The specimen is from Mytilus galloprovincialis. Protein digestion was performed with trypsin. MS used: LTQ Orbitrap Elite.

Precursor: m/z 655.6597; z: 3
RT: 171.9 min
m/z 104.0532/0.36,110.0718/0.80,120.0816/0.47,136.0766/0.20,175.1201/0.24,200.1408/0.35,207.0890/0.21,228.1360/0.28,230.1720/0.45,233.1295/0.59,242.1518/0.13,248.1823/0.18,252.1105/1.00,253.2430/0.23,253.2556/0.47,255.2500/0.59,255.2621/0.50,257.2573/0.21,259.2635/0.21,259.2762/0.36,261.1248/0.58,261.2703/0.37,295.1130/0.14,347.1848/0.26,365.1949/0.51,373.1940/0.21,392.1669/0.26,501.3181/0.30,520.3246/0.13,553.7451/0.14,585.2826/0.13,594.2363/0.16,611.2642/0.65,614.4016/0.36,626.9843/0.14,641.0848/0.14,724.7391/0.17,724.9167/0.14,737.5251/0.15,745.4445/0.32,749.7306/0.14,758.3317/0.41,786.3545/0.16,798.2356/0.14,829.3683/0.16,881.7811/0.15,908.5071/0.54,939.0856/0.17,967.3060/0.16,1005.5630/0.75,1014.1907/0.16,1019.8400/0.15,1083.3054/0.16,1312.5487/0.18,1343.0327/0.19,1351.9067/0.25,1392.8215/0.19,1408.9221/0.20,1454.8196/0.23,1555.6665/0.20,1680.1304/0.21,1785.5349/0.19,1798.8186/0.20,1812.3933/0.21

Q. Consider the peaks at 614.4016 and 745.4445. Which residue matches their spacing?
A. It works out to 131.0429, which fits methionine (M) (residue mass 131.0405).

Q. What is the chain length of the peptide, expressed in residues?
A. The peptide is 16 residues long.

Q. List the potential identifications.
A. {"HNIMDFAMPYMIQVVR": "firm"}

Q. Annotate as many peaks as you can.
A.
104.0532,imm. M
110.0718,imm. H
120.0816,imm. F
136.0766,imm. Y
175.1201,y1
200.1408,internal NI-CO
228.1360,internal NI
233.1295,internal PY-CO
242.1518,internal IQ
252.1105,b2
261.1248,internal PY
295.1130,internal YM
347.1848,b3-H2O
365.1949,b3
373.1940,internal MIQ
392.1669,internal MPY
501.3181,y4
594.2363,b5-NH3
611.2642,b5
614.4016,y5
745.4445,y6
758.3317,b6
829.3683,b7
908.5071,y7
1005.5630,y8

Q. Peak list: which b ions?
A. b2, b3, b5, b6 and b7.

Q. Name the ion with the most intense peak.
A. Assignment for m/z 252.1105: b2, i.e. the first 2 residues (HN), charge 1+.